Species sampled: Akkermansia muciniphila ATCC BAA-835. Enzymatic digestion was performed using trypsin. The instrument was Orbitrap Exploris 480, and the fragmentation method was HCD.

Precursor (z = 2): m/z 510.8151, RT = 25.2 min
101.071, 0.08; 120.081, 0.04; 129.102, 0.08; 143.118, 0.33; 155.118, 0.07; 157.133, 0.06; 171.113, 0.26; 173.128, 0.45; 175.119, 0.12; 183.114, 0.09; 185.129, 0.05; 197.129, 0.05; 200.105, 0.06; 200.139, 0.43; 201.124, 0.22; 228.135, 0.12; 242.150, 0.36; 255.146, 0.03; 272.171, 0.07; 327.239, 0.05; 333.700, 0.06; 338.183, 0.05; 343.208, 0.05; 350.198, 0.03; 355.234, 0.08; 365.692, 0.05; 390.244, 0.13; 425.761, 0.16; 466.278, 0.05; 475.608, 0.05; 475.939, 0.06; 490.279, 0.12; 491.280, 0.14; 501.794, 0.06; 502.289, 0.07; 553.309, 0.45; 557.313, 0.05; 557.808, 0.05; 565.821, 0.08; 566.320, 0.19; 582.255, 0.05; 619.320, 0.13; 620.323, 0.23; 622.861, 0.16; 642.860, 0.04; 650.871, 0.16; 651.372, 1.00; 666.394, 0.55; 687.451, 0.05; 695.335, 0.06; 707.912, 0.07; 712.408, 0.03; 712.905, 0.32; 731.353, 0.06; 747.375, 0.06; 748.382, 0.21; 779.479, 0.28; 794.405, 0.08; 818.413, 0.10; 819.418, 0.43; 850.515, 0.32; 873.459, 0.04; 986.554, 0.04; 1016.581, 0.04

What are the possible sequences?
GLALLSKYR (99%)

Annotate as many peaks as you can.
143.12 a2, 171.11 b2, 175.12 y1, 242.15 b3, 327.24 a4, 333.70 y5²⁺, 338.18 y2, 355.23 b4, 390.24 y6²⁺, 425.76 y7²⁺, 466.28 y3, 553.31 y4, 666.39 y5, 779.48 y6, 850.52 y7
Likely co-fragmented peptide: SLAQEFAPR, charge 2, m/z 509.77; its peaks: 201.12 b2, 272.17 y2, 343.21 y3, 490.28 y4, 619.32 y5, 747.38 y6, 818.41 y7